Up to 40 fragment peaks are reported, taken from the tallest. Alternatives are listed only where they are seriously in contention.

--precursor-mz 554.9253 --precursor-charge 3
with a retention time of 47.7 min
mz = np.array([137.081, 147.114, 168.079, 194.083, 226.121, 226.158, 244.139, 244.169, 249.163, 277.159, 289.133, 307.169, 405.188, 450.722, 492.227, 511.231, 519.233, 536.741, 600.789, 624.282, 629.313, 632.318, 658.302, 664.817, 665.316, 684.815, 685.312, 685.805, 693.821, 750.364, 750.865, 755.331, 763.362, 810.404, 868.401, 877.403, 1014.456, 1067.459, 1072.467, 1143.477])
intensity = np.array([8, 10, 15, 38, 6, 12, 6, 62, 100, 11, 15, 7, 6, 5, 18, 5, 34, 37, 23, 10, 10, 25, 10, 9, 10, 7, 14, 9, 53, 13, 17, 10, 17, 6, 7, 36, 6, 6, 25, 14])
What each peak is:
147.11: y1
226.16: y2-H2O
244.17: y2
249.16: a2
277.16: b2
405.19: y3
450.72: b7++
519.23: y5
600.79: y10++
632.32: y6
658.30: y11++
684.82: y12-H2O++
685.31: y12-NH3++
693.82: y12++
750.36: y13++
750.87: y13++ isotope
763.36: y7
877.40: y8
1014.46: y9
Best hit: YIADK[+58.0055]HNMLGGC[+58.0055]PK (confidence 35%)
Measured neutral mass: 1661.754 Da

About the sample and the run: The sample comes from Rattus norvegicus. E18 rat brain lysate (Triton X-100) incubated with GST-fusion protein on beads, eluted in Laemmli buffer, stacking-gel band, DTT/iodoacetic acid, trypsin; C18 nanoLC 2 h gradient, Orbitrap Fusion, HCD data-dependent top speed. Digestion protease: trypsin. Tandem mass spectra were obtained on Orbitrap Fusion.